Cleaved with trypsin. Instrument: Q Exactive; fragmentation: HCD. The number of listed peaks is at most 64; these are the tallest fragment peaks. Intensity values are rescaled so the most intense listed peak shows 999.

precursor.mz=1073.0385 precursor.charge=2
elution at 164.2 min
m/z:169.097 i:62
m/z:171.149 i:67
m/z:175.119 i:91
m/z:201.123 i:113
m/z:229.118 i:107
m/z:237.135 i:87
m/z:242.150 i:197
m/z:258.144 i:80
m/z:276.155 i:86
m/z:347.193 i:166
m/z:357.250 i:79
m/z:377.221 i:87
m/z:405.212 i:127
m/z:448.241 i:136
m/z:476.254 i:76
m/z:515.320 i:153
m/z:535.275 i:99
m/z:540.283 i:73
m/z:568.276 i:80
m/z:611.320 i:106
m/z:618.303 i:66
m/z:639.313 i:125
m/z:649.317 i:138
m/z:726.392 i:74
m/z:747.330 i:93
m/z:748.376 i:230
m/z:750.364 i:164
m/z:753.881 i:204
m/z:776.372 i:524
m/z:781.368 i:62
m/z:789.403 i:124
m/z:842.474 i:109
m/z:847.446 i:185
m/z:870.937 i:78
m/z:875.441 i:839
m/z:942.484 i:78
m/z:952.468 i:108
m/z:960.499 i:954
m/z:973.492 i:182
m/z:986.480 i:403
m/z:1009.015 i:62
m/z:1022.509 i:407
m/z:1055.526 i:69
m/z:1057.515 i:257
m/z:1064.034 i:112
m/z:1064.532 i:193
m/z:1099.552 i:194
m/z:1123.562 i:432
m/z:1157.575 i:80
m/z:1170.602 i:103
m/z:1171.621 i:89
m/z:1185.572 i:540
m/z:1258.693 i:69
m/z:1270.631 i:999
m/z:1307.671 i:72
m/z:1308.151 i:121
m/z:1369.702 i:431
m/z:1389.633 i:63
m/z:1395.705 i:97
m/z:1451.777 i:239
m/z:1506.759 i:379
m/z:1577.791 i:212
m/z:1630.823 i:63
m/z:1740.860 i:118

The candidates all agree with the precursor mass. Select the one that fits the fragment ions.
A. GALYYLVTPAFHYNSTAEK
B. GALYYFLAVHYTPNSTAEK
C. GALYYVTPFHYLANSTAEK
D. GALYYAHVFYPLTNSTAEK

D

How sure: almost certain
Ions assigned: y2 (276.16); y3 (347.19); y4 (448.24); y5 (535.28); y6 (649.32); y7 (750.36); y9 (960.50); y10 (1123.56); y11 (1270.63); y12 (1369.70); y13 (1506.76); y13++ (753.88); y14 (1577.79); y14++ (789.40); y15 (1740.86); y15++ (870.94); y16++ (952.47); y17++ (1009.02); b3 (242.15); b4 (405.21); b5 (568.28); b6 (639.31); b7 (776.37); b8 (875.44); b9 (1022.51); b10 (1185.57); b12 (1395.71); y2-H2O (258.14); y9-H2O (942.48); a4 (377.22); a5 (540.28); a6 (611.32); a7 (748.38); a8 (847.45); a10 (1157.58); precursor-H2O++ (1064.03); precursor-NH3++ (1064.53); internal HV (237.14)